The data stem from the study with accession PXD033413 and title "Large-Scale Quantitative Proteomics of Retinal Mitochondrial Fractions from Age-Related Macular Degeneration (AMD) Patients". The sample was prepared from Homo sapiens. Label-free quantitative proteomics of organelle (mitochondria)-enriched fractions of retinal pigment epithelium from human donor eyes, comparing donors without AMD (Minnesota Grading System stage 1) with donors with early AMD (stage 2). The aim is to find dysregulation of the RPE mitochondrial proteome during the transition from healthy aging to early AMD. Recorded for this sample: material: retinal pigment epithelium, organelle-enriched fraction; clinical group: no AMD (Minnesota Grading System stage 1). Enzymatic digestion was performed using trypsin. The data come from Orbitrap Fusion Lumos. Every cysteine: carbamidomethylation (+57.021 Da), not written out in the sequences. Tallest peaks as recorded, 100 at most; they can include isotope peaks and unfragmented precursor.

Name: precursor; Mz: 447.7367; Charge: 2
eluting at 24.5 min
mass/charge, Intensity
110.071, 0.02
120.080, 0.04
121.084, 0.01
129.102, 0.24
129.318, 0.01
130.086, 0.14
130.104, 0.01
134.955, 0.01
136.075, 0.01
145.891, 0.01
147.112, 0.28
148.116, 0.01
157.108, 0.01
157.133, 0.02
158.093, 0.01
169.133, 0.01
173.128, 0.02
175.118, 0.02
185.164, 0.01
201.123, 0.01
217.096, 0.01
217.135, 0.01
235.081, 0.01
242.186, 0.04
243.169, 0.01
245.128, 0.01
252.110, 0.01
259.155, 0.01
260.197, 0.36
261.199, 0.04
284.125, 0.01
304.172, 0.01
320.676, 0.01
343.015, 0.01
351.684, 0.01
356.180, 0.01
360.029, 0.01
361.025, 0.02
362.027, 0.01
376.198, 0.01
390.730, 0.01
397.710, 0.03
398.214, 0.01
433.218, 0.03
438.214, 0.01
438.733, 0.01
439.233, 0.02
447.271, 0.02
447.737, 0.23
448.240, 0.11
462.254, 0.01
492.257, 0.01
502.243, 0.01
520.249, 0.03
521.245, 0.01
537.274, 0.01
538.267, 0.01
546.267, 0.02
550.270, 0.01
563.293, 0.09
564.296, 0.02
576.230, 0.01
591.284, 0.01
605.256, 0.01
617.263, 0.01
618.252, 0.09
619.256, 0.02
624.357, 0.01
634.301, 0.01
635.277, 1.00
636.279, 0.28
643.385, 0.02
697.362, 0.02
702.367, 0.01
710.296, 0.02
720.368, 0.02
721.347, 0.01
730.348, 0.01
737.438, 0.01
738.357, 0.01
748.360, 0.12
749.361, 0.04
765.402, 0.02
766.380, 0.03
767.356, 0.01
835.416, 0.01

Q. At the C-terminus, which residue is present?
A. K, that is, lysine.

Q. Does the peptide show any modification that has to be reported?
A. No, nothing to report.

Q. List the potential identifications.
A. RFESDLK (confidence 0.99)

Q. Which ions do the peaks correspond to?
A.
120.080  Imm-F
129.102  y1-H2O+
130.086  y1-NH3+
130.104  y1-H2O+ 13C
147.112  y1+
148.116  y1+ 13C
242.186  y2-H2O+
243.169  y2-NH3+
260.197  y2+
261.199  y2+ 13C
304.172  b2+
433.218  b3+
438.733  precursor-H2O++
447.737  precursor++
448.240  precursor++ 13C
462.254  y4+
492.257  a4+
502.243  b4-H2O+
520.249  b4+
617.263  b5-H2O+
618.252  b5-NH3+
619.256  b5-NH3+ 13C
635.277  b5+
636.279  b5+ 13C
720.368  a6+
730.348  b6-H2O+
748.360  b6+
749.361  b6+ 13C

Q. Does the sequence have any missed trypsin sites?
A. After R1; 1 in total.

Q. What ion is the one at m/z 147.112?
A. At m/z 147.112 the ion is y1+, which denotes the last residue (K), charge 1+.

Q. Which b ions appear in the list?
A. b2, b3, b4, b5 and b6.